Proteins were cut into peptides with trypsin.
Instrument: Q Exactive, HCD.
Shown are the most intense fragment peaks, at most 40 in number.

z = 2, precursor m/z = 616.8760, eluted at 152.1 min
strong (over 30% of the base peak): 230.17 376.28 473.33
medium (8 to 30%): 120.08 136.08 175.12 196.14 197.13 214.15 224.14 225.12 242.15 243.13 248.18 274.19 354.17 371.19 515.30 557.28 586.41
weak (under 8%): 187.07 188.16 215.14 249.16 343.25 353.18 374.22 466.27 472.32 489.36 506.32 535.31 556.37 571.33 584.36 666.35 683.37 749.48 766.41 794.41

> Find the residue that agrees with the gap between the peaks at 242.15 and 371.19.
With a residue mass of 129.04, glutamate (E) matches the gap of 129.04.

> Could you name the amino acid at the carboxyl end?
It is lysine (K).

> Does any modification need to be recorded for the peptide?
Yes, it bears a TMT 6/10/11-plex tag on K8.

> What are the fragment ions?
376.28: y1 | 473.33: y2 | 586.41: y3 | 749.48: y4 | 242.15: b2 | 371.19: b3 | 224.14: b2-H2O | 225.12: b2-NH3 | 353.18: b3-H2O | 354.17: b3-NH3 | 466.27: b4-H2O | 214.15: a2 | 215.14: internal-LE-CO | 243.13: internal-LE | 136.08: immonium Y | 230.17: tag ion

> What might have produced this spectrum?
{"QLELYLPK(+229.16)": "99%"}

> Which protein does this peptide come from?
Plasma serine protease inhibitor (SERPINA5, P05154), residues 298 to 305.

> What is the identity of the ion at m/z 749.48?
m/z 749.48: y4, the last 4 residues (YLPK), charge 1+.